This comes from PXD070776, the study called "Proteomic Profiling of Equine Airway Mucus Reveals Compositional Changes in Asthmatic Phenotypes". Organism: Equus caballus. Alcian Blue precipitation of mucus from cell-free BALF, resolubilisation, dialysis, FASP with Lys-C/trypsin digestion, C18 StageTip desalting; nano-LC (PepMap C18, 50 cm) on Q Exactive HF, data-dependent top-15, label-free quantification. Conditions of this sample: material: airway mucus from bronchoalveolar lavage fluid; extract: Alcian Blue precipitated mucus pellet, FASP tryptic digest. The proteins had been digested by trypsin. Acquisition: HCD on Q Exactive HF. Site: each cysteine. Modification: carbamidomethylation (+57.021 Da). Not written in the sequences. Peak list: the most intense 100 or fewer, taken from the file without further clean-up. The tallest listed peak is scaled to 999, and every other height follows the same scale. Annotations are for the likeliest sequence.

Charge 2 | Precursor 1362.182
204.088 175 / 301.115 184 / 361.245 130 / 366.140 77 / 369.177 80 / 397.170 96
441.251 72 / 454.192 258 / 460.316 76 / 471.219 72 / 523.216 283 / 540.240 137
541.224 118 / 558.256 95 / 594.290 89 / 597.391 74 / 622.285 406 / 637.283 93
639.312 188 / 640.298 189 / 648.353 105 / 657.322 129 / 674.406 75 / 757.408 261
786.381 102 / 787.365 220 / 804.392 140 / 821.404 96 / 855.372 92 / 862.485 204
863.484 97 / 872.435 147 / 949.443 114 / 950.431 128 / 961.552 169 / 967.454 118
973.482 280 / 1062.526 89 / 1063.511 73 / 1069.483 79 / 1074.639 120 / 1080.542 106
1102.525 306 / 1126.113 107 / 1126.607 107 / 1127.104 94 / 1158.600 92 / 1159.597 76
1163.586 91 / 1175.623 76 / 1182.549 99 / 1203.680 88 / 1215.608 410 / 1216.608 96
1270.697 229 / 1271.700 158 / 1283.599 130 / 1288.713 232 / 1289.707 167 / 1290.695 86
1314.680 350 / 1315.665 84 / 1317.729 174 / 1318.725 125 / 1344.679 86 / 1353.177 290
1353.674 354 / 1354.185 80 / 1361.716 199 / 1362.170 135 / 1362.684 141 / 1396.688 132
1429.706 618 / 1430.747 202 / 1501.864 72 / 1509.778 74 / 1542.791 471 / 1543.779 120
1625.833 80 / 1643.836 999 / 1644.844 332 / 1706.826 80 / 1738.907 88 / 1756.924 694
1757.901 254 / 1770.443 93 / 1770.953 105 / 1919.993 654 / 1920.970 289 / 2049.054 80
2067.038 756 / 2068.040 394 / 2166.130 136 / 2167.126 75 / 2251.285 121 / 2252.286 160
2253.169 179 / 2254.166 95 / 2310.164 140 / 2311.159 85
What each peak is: {"361.245": "y3", "460.316": "y4", "757.408": "y6", "872.435": "y7", "973.482": "y8", "1102.525": "y9", "1215.608": "y10", "1314.680": "y11", "1429.706": "y12", "1542.791": "y13", "1643.836": "y14", "1756.924": "y15", "1919.993": "y16", "2067.038": "y17", "2166.130": "y18", "2253.169": "y19", "2310.164": "y20", "301.115": "b3", "471.219": "b5", "558.256": "b6", "657.322": "b7", "804.392": "b8", "967.454": "b9", "1080.542": "b10", "1625.833": "y14-H2O", "1738.907": "y15-H2O", "2049.054": "y17-H2O", "397.170": "b4-NH3", "454.192": "b5-NH3", "540.240": "b6-H2O", "541.224": "b6-NH3", "639.312": "b7-H2O", "640.298": "b7-NH3", "786.381": "b8-H2O", "787.365": "b8-NH3", "949.443": "b9-H2O", "950.431": "b9-NH3", "1062.526": "b10-H2O", "1063.511": "b10-NH3", "1163.586": "b11-H2O", "1353.177": "prec-H2O(2+)", "1216.608": "y10 13C", "1353.674": "prec-H2O(2+) 13C", "1354.185": "prec-H2O(2+) 13C2", "1644.844": "y14 13C", "2068.040": "y17 13C", "2167.126": "y18 13C", "2254.166": "y19 13C", "2311.159": "y20 13C"}
ID: QGDLGSVFYLTLDVLETDCHVLTK [90%]
PTMs: only the fixed ones
Theoretical neutral mass: 2722.3524 Da
Intensity explained: 63%
Bond coverage: 18 of 23
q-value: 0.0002
From protein: Fetuin B (FETUB, F6RRV1)
Organism: Equus caballus